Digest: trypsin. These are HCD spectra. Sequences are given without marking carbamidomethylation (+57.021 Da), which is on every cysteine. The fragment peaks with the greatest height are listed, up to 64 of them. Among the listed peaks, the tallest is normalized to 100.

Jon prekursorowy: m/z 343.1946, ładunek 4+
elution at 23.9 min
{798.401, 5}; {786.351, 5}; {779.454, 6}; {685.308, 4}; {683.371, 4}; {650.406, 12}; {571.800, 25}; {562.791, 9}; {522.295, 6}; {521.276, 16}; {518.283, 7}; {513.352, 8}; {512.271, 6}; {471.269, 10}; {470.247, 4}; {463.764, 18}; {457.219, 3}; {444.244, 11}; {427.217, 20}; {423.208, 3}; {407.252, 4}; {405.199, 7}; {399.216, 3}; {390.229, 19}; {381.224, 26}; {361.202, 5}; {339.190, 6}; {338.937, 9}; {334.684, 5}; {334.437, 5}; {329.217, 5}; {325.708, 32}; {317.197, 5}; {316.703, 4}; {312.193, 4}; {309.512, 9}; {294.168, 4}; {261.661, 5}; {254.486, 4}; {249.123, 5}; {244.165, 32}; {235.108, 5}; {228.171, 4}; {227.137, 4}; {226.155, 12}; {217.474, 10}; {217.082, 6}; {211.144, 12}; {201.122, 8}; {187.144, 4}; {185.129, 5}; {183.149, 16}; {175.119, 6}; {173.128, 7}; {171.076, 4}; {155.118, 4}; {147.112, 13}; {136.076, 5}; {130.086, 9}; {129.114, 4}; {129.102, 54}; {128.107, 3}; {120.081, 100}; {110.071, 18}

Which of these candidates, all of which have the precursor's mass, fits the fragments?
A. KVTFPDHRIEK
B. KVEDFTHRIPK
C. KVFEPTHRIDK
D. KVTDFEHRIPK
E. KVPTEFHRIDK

Choice D (KVTDFEHRIPK). Counting the matched b and y ions gives 6 for A, 8 for B, 3 for C, 15 for D and 3 for E.

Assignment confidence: 0.99
Identified fragments: 147.11 (y1+); 244.17 (y2+); 513.35 (y4+); 650.41 (y5+); 325.71 (y5++); 217.47 (y5+++); 779.45 (y6+); 390.23 (y6++); 463.76 (y7++); 309.51 (y7+++); 521.28 (y8++); 571.80 (y9++); 228.17 (b2+); 329.22 (b3+); 444.24 (b4+); 129.10 (y1-H2O+); 130.09 (y1-NH3+); 226.16 (y2-H2O+); 227.14 (y2-NH3+); 317.20 (y5-NH3++); 381.22 (y6-H2O++); 512.27 (y8-H2O++); 562.79 (y9-H2O++); 211.14 (b2-NH3+); 312.19 (b3-NH3+); 427.22 (b4-NH3+); 338.94 (precursor-NH3++++); 173.13 (internal VT-CO); 201.12 (internal VT); 217.08 (internal TD); 294.17 (internal HR); 405.20 (internal EHR-H2O); 407.25 (internal HRI); 423.21 (internal EHR); 110.07 (immonium H); 120.08 (immonium F); 129.11 (immonium R); 339.19 (precursor-NH3++++ iso1)